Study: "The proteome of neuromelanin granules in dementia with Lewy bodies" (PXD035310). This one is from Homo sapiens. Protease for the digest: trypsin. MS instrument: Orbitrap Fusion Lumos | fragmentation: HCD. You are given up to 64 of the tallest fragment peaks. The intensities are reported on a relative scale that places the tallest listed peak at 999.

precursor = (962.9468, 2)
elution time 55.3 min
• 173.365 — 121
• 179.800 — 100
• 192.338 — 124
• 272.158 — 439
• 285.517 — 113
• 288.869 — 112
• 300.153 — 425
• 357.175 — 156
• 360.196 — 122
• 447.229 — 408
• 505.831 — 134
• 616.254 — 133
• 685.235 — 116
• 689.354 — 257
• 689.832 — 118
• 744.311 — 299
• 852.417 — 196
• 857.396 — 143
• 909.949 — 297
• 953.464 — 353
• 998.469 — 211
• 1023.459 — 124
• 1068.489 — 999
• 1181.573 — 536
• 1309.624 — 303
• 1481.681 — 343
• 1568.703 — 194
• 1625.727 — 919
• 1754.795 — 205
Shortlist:
1. (+57.02)-IEGSGDQIDTYELSGGAR [60%]
2. IE(+57.02)GSGDQIDTYELSGGAR [10%]
3. none of these [30%]
The site of the modification is ambiguous.
Annotation (first sequence): a2 272.158, b2 300.153, b3 357.175, y4 360.196, y5 447.229, b6 616.254, y7 689.354, b7 744.311, y8 852.417, b8 857.396, y9 953.464, y10 1068.489, y11 1181.573, y12 1309.624, y14 1481.681, y15 1568.703, y16 1625.727